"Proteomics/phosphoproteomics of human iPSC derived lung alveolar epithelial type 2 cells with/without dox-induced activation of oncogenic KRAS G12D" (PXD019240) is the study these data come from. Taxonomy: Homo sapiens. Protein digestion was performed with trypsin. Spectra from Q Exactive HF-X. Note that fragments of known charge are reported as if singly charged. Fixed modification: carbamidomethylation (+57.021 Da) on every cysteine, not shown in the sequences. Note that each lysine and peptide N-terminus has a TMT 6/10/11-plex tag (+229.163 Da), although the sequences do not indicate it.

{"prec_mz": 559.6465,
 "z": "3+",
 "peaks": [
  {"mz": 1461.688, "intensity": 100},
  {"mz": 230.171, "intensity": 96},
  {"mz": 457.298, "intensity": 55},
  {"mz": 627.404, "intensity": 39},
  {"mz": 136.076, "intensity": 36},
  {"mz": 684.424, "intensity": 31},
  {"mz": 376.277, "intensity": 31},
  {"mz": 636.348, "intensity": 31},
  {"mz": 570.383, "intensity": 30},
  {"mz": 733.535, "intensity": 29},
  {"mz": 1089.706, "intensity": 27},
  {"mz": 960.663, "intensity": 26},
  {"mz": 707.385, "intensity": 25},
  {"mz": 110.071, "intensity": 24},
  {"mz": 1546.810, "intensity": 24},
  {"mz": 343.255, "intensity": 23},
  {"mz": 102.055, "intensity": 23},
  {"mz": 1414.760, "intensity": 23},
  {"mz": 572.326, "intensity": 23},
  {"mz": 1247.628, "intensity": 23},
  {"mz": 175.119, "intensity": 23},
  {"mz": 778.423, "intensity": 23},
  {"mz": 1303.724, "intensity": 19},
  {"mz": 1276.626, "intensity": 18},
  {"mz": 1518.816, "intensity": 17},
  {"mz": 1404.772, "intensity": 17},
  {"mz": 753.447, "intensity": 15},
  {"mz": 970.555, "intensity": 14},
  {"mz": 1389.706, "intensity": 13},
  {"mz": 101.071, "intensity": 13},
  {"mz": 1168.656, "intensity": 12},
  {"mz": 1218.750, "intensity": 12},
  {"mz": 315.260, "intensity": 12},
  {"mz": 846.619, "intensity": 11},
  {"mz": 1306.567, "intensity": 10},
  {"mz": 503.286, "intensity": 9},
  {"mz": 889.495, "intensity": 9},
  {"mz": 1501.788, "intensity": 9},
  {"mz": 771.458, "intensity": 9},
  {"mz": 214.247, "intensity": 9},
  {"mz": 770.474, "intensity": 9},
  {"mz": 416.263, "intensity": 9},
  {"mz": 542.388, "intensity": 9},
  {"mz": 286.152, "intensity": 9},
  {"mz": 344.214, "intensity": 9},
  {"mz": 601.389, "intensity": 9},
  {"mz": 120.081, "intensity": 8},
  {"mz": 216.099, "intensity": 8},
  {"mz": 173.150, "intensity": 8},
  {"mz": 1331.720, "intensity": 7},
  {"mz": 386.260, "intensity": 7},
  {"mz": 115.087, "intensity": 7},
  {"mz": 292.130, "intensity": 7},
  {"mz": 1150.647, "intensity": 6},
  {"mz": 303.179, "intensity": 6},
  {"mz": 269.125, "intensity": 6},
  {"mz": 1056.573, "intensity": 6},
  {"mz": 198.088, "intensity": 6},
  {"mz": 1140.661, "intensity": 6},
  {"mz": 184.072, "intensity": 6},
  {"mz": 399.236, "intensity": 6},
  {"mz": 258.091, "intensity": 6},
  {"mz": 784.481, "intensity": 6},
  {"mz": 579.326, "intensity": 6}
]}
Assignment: INLGGSQAAGYLQR
Certainty: confident
Formula: C70[13C]4H122N21[15N]O22 | Calculated monoisotopic mass: 1675.9209 Da | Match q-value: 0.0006 | Source protein: Actin-related protein 5 (ACTR5, Q9H9F9) | Position in protein: 211-224 | Measured neutral mass: 1675.918 Da | Order taken from the database: none
Marked peaks:
175.119 → y1
303.179 → y2
416.263 → y3
579.326 → y4
636.348 → y5
707.385 → y6
778.423 → y7
343.255 → b1
457.298 → b2
570.383 → b3
627.404 → b4
684.424 → b5
771.458 → b6
970.555 → b8
286.152 → y2-NH3
399.236 → y3-NH3
753.447 → b6-H2O
315.260 → a1
542.388 → a3
292.130 → int(AGY)
101.071 → Q immonium
136.076 → Y immonium
230.171 → cleaved tag